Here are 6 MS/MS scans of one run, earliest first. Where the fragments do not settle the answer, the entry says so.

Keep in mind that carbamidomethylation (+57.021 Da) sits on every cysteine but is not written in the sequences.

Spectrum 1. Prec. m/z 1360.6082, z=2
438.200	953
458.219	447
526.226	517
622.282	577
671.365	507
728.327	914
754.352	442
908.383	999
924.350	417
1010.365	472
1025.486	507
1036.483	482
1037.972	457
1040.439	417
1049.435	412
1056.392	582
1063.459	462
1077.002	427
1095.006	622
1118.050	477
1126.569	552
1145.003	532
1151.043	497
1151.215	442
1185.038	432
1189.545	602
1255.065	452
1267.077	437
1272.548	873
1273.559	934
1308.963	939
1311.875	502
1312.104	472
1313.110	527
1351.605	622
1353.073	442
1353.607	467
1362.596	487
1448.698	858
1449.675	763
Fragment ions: 908.38: y8, 1036.48: y9, 1351.61: y12, 1448.70: y13, 458.22: b4, 1272.55: b11, 1077.00: b19 2+, 1273.56: b11 iso1
Putative peptide: TLENDEEQEALPSLDKPGWYSQGN
Posterior probability: 50%

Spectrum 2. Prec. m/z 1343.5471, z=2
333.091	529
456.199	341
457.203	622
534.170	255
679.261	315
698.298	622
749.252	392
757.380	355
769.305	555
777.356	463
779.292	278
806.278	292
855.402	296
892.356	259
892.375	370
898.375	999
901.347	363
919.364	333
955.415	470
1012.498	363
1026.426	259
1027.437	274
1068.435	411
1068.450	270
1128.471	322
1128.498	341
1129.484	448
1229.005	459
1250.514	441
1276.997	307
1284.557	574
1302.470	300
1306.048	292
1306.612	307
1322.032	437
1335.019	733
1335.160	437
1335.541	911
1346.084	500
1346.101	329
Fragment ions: 456.20: y3, 698.30: y5, 898.38: y7, 1026.43: y8, 806.28: b7, 919.36: b8, 901.35: b8-H2O, 1335.02: precursor-NH3 2+, 1027.44: y8 iso1
Putative peptide: CAGCDELIFSNEYTQAENQNWH
Posterior probability: 90%
Formula: C113H160N32O41S2
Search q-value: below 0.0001

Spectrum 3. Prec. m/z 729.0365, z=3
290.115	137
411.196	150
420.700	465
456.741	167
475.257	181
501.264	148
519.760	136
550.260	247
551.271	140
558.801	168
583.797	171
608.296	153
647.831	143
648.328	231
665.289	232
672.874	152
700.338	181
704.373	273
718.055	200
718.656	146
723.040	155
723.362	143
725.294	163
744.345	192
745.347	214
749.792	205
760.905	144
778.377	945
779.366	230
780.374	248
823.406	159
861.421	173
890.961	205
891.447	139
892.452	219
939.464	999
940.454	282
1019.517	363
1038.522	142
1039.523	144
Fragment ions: 550.26: y5, 665.29: y6, 778.38: y7, 891.45: y8, 1019.52: y9, 411.20: b4, 420.70: b8 2+, 939.46: b9, 1038.52: b10, 519.76: b10 2+, 583.80: b11 2+, 647.83: b12 2+, 704.37: b13 2+, 760.91: b14 2+, 290.12: y2-NH3, 501.26: y9-H2O 2+, 723.04: precursor-H2O 3+, 723.36: precursor-NH3 3+, 1039.52: b10 iso1
Putative peptide: SVSHANFPVVQQLLDSGVCK
Posterior probability: 90%
Formula: C95H153N27O30S
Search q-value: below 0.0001

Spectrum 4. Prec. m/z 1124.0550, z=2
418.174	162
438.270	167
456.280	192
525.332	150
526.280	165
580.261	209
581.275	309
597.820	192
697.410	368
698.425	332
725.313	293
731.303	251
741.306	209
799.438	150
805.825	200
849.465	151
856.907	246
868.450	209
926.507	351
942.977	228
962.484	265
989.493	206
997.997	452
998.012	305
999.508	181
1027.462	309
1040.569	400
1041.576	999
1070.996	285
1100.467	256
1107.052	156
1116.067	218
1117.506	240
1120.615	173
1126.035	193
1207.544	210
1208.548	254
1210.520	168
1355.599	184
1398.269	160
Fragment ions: 580.26: y5, 1207.54: y10, 456.28: b5, 1040.57: b10, 438.27: b5-H2O, 1120.62: b11-NH3, 1208.55: y10 iso1
Putative peptide: LGLTAIQTQNPGFYYQQAAY
Posterior probability: 60%

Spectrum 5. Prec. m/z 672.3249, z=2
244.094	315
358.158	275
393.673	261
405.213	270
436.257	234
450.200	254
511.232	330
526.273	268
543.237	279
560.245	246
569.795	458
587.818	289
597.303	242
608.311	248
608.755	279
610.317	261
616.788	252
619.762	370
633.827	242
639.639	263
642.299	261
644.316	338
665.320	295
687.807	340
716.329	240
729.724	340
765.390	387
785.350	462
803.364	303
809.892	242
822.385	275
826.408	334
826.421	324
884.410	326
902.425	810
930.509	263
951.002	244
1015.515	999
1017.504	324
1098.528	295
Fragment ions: 716.33: b7, 803.36: b8, 902.43: b9, 1015.52: b10, 610.32: y5-H2O, 785.35: b8-H2O, 884.41: b9-H2O
Putative peptide: M[+15.9949]LGSPVDSVLFY
Posterior probability: 55%
Also possible: MLGSP[+15.9949]VDSVLFY (confidence 5%)
Same sequence; the site is what is uncertain.

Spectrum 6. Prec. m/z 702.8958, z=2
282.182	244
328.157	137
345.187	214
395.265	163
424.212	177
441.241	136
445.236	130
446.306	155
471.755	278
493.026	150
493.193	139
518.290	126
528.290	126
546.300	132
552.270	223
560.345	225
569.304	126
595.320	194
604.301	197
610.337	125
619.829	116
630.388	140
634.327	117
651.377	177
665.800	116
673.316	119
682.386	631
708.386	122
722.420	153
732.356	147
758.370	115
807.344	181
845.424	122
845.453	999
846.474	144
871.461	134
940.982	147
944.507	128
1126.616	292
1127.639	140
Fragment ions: 560.35: y5, 441.24: b4, 569.30: b5, 682.39: b6, 845.45: b7, 1126.62: b10, 424.21: b4-NH3, 552.27: b5-NH3, 282.18: int. PIA, 395.27: int. PIAI
Putative peptide: LQQAQLYPIAIF
Posterior probability: 80%

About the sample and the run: Sampled organism(s): Homo sapiens. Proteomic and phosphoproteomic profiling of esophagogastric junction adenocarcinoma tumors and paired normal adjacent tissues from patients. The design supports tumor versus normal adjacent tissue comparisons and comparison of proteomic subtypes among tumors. The sample: material: esophagogastric junction tissue. Proteins were digested with trypsin. The instrument in this experiment was autoflex.